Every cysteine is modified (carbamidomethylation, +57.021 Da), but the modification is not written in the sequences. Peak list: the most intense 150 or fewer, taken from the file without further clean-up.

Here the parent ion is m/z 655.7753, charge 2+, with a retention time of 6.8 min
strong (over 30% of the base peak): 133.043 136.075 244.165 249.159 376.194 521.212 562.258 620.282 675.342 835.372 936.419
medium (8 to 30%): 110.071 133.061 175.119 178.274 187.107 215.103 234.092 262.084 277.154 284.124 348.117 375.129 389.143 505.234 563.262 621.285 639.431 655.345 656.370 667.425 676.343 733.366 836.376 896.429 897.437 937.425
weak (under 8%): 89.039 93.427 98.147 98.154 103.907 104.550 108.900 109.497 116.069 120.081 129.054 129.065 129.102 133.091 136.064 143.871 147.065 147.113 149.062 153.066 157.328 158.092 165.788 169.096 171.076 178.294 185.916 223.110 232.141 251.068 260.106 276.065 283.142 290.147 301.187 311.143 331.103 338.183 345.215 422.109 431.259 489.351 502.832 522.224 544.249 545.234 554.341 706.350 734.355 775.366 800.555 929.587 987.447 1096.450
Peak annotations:
175.12 → y1 +R
232.14 → y2 +G
376.19 → y4 +GS
505.23 → y5 +E
562.26 → y6 +G
675.34 → y7 +L
835.37 → y8 +C
936.42 → y9 +T
1096.45 → y10 +C
215.10 → b2 +VD
375.13 → b3 +C
158.09 → y1-NH3
544.25 → y6-H2O
545.23 → y6-NH3
187.11 → a2
133.04 → immonium C(cam)
563.26 → y6 13C
676.34 → y7 13C
836.38 → y8 13C
937.43 → y9 13C
Match: VDCTCLGEGSGR (99%)
PTMs: only the fixed ones; Monoisotopic mass: 1309.5391 Da; Explained intensity: 37%; Bond coverage: 9 of 11; Taxon: Homo sapiens; Measured neutral mass: 1309.536 Da; Order taken from the database: V1-D2, G9-S10

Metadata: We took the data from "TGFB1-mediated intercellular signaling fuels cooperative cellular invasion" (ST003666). The sample was sourced from Homo sapiens. Recorded for this sample: material: conditioned medium; strain: follower subpopulation. Proteolysis: trypsin. Instrument: Thermo Orbitrap Fusion Lumos Tribrid, HCD.